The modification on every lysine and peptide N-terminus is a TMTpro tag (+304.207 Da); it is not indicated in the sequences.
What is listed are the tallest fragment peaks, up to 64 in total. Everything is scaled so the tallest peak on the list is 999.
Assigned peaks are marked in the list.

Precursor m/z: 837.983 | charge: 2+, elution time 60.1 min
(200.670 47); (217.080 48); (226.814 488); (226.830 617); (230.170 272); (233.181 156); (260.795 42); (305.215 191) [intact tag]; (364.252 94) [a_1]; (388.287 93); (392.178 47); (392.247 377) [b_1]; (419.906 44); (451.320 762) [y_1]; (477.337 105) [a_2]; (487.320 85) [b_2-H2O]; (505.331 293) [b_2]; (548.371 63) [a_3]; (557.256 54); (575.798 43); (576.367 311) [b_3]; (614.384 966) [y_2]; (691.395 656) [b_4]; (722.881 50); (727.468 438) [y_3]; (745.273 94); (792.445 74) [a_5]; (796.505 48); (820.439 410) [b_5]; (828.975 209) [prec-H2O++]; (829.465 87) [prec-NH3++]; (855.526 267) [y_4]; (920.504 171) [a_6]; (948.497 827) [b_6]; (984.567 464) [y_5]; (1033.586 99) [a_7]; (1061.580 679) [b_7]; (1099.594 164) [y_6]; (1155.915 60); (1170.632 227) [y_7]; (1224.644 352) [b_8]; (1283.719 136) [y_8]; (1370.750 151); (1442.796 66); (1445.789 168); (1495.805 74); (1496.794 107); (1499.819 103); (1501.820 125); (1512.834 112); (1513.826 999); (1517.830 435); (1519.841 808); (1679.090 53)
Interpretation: SLADEQIYK (firm)
Mods: only the fixed ones; Chemical formula: C63[13C]14H125N13[15N]4O23; Protein match: histidine kinase (cheA, Q6MQA1); Organism: Bdellovibrio bacteriovorus

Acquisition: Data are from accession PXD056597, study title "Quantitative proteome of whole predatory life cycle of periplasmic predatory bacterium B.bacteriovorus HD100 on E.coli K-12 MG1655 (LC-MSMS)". The material is from Bdellovibrio bacteriovorus HD100. Conditions of this sample: strain: HD100 and K-12 MG1655; material: cell pellet; genotype: wild type; medium: Ca/HEPES buffer. Digestion: trypsin. Analysis was carried out on Orbitrap Fusion Lumos.